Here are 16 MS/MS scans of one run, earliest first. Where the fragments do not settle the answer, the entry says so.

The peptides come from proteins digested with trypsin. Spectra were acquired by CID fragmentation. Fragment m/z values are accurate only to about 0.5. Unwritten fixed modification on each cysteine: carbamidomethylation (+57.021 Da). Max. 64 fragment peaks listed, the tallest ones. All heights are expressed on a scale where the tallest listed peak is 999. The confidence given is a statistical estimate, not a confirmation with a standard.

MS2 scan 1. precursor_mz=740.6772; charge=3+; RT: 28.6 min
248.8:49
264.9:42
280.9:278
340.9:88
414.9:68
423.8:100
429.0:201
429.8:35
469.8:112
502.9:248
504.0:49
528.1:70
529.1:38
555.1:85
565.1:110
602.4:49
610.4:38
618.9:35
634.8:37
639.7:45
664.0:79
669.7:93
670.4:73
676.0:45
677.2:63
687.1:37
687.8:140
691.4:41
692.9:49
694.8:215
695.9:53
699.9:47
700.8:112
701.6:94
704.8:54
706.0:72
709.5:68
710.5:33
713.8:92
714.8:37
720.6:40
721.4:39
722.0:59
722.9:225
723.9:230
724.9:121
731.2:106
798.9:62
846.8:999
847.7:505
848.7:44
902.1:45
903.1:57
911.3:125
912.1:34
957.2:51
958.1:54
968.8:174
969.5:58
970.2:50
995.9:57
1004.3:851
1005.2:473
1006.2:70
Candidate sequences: {"IVADEPGADDEPEGNQHVTAR": "85%", "something unlisted": "15%"}
Modified residues: none
Error: +0.3 ppm
Share of listed intensity explained: 31%
Cleavages seen: 6 of 20
Identified fragments:
555.1 → y10++
565.1 → y16+++ or y5-H2O
669.7 → b13++
846.8 → y16++
911.3 → y17++
968.8 → y18++
1004.3 → y19++

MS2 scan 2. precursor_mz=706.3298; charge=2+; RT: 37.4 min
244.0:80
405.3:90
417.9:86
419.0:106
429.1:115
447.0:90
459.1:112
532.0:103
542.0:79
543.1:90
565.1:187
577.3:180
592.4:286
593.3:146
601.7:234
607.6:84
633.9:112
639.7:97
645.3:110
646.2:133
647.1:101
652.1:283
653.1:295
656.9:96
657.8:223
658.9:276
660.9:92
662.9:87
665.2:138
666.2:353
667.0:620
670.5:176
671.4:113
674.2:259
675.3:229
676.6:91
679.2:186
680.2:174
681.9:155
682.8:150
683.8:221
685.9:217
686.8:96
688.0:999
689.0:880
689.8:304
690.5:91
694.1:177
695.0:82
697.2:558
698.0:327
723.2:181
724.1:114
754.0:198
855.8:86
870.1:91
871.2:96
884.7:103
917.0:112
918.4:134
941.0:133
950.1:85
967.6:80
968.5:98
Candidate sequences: {"EVIEAM(ox)ASFNER": "99%"}
Modified residues: oxidation on M6
Error: +0.1 ppm
Share of listed intensity explained: 12%
Cleavages seen: 5 of 11
Identified fragments:
417.9 → y3
542.0 → b5
565.1 → y4
652.1 → y5
697.2 → parent-H2O++
723.2 → y6
870.1 → y7

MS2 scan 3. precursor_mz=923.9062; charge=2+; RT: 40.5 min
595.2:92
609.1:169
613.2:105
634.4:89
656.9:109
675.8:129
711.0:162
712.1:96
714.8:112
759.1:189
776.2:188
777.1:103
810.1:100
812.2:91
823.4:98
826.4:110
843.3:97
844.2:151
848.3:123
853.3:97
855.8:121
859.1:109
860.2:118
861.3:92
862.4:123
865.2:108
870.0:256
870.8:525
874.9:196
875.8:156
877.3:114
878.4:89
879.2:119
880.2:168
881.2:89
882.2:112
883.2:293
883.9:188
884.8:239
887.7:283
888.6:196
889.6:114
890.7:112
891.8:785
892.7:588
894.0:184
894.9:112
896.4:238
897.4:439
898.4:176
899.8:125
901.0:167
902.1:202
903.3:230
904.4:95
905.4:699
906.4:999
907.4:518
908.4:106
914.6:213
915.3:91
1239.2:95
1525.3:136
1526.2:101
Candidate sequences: {"HSLEEDVATHFSGDM(ox)R": "35%", "something unlisted": "65%"}
Identified fragments:
812.2 → y14++

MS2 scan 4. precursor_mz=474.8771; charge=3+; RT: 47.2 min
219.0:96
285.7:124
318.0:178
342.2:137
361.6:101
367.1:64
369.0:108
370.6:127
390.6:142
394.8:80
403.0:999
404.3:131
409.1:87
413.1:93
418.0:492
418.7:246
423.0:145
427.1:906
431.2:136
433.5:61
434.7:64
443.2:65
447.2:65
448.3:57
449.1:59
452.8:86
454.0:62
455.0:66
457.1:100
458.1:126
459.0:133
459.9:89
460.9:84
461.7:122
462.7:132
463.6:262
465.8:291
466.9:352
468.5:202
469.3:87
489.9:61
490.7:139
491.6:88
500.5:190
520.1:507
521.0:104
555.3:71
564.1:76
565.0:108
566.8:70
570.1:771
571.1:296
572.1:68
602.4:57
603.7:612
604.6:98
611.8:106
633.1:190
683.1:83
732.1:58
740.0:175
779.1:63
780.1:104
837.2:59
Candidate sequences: unidentified

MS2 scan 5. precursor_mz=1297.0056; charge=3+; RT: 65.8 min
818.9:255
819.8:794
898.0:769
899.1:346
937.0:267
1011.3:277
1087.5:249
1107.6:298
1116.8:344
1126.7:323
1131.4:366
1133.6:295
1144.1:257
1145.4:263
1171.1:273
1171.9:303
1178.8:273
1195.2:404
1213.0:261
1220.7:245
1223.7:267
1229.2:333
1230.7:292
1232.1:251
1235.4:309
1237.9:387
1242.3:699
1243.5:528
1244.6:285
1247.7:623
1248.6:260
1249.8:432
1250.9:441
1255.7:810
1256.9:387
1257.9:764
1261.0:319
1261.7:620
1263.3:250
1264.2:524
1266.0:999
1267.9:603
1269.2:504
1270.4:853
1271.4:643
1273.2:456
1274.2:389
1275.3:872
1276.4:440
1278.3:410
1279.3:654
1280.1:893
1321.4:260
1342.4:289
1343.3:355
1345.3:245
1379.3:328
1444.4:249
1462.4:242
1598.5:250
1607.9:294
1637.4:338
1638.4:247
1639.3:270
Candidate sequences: not identified

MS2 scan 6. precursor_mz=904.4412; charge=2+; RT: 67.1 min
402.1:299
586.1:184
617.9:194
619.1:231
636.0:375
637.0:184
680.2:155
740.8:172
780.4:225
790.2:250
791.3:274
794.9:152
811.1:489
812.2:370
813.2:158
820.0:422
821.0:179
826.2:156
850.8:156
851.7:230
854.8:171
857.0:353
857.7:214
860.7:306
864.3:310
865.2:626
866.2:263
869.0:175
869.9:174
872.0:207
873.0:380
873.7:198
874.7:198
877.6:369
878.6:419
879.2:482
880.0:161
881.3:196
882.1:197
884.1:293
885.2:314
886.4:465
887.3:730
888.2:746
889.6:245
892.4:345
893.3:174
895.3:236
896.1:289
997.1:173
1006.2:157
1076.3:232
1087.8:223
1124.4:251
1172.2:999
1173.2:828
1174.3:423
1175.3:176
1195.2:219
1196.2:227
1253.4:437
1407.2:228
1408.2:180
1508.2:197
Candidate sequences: {"TFSNWPTYPQLYYK": "40%", "something unlisted": "60%"}
Identified fragments:
586.1 → y4
617.9 → b5-H2O
619.1 → b5-NH3
636.0 → b5
637.0 → b5 M+1
780.4 → y12++
811.1 → y6
895.3 → parent-H2O++
997.1 → b8
1076.3 → b9-H2O
1172.2 → y9
1173.2 → y9 M+1

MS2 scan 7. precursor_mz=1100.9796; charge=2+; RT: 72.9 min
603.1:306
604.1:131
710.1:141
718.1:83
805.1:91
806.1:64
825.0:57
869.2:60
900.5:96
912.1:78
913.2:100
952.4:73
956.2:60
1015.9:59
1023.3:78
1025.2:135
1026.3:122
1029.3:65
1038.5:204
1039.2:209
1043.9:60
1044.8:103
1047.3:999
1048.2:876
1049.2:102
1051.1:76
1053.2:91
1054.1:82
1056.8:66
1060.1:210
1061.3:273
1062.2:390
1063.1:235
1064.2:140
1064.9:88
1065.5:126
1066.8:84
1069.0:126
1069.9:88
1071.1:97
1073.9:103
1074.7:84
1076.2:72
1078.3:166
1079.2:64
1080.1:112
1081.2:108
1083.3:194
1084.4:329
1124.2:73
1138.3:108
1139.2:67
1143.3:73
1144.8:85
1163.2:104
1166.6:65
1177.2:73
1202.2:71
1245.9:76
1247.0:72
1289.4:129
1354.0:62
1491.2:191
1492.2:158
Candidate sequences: not identified

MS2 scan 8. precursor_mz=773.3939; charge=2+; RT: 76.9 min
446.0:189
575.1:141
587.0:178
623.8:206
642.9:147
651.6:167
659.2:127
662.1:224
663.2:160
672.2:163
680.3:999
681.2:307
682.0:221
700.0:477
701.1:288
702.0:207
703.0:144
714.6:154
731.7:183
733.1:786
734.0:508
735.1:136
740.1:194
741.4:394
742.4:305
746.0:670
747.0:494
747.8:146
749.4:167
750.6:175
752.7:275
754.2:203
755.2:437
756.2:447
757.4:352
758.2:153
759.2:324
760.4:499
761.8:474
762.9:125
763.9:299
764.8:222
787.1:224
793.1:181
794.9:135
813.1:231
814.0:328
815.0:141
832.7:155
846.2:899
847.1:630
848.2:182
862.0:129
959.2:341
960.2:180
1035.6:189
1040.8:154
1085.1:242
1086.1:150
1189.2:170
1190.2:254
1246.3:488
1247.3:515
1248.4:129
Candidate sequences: {"DALGN(deam)DIIASEWLK": "95%"}
Modified residues: deamidation on N5
Error: +0.7 ppm
Share of listed intensity explained: 31%
Cleavages seen: 8 of 13
Identified fragments:
446.0 → y3
575.1 → y4
587.0 → b6
662.1 → y5
680.3 → y12++
700.0 → b7
733.1 → y6
813.1 → b8
846.2 → y7
847.1 → y7 M+1
959.2 → y8
960.2 → y8 M+1
1246.3 → y11

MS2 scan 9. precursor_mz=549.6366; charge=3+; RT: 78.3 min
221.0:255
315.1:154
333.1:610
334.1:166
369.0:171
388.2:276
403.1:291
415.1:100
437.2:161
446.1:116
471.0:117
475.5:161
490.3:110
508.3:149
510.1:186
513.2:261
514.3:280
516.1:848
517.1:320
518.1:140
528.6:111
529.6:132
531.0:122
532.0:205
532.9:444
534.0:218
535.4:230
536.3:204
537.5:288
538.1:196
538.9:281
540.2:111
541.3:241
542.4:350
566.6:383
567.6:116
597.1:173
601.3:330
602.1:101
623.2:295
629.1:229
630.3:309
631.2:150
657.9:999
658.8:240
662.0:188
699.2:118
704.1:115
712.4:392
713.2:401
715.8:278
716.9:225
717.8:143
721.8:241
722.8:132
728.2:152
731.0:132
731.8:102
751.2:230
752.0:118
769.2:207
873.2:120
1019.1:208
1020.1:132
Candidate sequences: {"SVDLTVDLSSALLGTR": "99%"}
Modified residues: none
Error: -0.4 ppm
Share of listed intensity explained: 31%
Cleavages seen: 6 of 15
Identified fragments:
315.1 → y3-H2O
333.1 → y3
415.1 → b4
446.1 → y4
516.1 → b5
517.1 → b5 M+1
541.3 → y5-H2O
566.6 → y11++
601.3 → b12++
630.3 → y6
631.2 → y6 M+1
657.9 → b13++
731.0 → y14++

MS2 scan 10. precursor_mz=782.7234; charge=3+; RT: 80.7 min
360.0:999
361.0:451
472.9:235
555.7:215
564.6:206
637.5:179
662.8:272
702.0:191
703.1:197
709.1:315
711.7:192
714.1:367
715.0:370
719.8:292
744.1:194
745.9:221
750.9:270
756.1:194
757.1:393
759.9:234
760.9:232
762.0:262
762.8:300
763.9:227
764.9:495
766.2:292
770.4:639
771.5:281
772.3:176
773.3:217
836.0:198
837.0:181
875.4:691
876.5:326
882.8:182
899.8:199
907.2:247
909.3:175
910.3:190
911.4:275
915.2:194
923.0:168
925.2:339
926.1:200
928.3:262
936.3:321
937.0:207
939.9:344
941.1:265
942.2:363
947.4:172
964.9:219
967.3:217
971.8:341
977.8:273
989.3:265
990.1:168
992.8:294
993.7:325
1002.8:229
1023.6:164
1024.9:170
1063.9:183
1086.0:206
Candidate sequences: {"GYFVEPTIISDVSTSM(ox)QIWR isolated at M+1": "50%", "something unlisted": "50%"}
Identified fragments:
719.8 → y12++
875.4 → y15++
936.3 → b17++
939.9 → y16++
1086.0 → b19++

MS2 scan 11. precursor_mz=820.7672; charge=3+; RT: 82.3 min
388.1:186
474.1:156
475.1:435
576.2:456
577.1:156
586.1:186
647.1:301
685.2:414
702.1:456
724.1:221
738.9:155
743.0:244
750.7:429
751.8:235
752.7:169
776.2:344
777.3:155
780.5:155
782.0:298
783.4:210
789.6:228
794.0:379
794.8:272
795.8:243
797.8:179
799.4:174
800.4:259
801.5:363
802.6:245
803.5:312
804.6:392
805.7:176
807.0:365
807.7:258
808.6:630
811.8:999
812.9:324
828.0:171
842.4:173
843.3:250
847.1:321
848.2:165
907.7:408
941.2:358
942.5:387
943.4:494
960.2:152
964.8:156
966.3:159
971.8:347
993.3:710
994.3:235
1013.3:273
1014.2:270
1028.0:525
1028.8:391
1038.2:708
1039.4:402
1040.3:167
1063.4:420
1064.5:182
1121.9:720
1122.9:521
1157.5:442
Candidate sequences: {"ISTNVNLDGVDTSAILAEATSAVAK": "90%"}
Modified residues: none
Error: +1.7 ppm
Share of listed intensity explained: 20%
Cleavages seen: 8 of 24
Identified fragments:
388.1 → y4
475.1 → y5
576.2 → y6
577.1 → y6 M+1
750.7 → b15++
776.2 → y8
777.3 → y8 M+1
807.7 → b16++
843.3 → b17++
907.7 → b18++
993.3 → b20++
1157.5 → b24++

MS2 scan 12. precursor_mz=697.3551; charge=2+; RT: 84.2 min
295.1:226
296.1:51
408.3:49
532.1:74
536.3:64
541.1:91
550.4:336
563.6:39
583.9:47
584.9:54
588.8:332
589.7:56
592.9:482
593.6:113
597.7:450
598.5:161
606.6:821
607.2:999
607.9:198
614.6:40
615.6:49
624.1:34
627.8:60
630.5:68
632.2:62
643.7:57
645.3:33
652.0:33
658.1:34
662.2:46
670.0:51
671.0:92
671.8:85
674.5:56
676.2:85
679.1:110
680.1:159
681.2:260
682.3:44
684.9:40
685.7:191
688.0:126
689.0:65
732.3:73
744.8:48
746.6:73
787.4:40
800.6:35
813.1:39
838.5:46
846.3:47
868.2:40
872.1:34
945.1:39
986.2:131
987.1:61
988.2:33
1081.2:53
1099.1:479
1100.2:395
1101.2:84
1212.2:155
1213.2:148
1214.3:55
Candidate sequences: unknown

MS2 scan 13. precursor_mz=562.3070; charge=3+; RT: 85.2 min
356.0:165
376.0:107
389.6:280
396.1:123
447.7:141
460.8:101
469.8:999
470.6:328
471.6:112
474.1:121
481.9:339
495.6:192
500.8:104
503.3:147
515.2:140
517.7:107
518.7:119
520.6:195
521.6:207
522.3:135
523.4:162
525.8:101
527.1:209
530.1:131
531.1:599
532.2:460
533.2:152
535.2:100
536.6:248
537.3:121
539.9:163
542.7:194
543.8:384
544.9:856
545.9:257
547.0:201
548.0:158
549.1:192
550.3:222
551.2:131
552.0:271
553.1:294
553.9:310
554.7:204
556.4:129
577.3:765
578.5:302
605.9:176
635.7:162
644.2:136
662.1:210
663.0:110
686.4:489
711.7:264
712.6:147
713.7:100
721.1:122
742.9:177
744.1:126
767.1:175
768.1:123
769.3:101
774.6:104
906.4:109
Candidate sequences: {"KFEM(ox)LLDFLGLVDK isolated at M+1": "99%"}
Modified residues: oxidation on M4
Share of listed intensity explained: 12%
Cleavages seen: 3 of 13
Identified fragments:
474.1 → y4
531.1 → y5
577.3 → b9++
605.9 → b10++
906.4 → y8

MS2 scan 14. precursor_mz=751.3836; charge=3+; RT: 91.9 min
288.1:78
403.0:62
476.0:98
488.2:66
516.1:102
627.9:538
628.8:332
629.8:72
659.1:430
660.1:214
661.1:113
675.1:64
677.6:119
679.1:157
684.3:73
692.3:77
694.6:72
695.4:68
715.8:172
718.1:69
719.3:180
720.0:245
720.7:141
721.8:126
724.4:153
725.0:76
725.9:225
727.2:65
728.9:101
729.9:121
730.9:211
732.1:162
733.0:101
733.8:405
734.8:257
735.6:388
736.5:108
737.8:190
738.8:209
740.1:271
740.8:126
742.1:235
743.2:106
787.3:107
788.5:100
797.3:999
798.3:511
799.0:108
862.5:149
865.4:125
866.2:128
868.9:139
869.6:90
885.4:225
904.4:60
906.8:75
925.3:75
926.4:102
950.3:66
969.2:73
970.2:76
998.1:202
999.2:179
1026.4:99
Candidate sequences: {"ILDM(ox)GLPLEPYEWYLDLR": "90%"}
Modified residues: oxidation on M4
Error: +2.4 ppm
Share of listed intensity explained: 30%
Cleavages seen: 8 of 17
Identified fragments:
288.1 → y2
403.0 → y3
516.1 → y4
627.9 → y9++
659.1 → b6
660.1 → b6 M+1
679.1 → y5
692.3 → y10++
787.3 → b13++
797.3 → y12++
865.4 → y6
868.9 → b14++
925.3 → b15++
998.1 → b9

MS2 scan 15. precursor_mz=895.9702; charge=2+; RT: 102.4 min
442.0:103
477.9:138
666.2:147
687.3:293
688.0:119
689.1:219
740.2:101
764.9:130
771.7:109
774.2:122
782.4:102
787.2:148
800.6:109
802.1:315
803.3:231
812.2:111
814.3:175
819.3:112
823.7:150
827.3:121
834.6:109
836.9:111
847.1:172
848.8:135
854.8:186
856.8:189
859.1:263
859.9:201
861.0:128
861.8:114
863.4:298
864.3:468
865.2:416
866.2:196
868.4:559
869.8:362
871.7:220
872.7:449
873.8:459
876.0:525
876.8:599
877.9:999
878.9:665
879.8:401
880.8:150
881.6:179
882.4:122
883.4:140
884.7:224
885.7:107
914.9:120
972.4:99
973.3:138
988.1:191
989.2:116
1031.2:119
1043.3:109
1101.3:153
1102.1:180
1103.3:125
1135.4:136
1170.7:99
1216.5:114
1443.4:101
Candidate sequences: unidentified

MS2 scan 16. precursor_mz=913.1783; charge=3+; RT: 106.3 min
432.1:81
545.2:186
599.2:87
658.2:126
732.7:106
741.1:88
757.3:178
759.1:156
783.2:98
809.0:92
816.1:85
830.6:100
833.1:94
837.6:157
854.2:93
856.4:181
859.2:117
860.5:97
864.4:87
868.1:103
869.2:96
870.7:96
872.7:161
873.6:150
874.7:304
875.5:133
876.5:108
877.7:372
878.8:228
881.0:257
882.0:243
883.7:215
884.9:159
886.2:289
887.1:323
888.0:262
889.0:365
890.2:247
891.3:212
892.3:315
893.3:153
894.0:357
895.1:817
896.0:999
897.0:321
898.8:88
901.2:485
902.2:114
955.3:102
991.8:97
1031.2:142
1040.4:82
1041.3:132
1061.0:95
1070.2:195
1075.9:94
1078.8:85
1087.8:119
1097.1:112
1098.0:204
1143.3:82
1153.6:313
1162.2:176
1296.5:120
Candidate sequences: {"DLSVALNTPEIVLVATDTGAVLLN(deam)GLK": "65%", "something unlisted": "35%"}
Identified fragments:
432.1 → y4
545.2 → y5
599.2 → b6
658.2 → y6
757.3 → y7
1040.4 → b10
1070.2 → y21++
1097.1 → b22++
1153.6 → b11 or b23++
1162.2 → y23++